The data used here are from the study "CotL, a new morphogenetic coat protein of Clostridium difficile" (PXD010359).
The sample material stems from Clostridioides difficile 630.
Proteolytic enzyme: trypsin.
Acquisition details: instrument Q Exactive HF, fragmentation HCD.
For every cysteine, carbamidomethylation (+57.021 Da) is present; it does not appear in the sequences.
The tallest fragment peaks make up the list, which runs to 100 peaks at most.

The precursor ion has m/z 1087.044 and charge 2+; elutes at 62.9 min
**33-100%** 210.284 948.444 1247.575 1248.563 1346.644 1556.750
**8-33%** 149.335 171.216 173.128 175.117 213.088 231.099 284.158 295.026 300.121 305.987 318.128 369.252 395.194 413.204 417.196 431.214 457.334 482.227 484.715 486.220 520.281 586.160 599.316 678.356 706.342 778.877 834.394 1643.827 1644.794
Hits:
#1 ISTEVSPIVGNQNQGEEMIK (prob. 0.90)
Modified residues: none; Monoisotopic mass: 2172.0732 Da; Share of listed intensity explained: 65%; Cleavages seen: 9 of 19; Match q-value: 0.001; Species: Clostridioides difficile; Termini: one end was not made by the enzyme
Peak labels: a2 = 173.13; int(TE-H2O) = 213.09; int(TE) = 231.10; b3-H2O = 284.16; int(STE-H2O) = 300.12; int(STE) = 318.13; b4-H2O = 413.20; int(STEV) = 417.20; b4 = 431.21; y4 = 520.28; y6 = 706.34; y14²⁺ = 778.88; y7 = 834.39; y8 = 948.44; y11 = 1247.58; y12 = 1346.64; y14 = 1556.75; y15 = 1643.83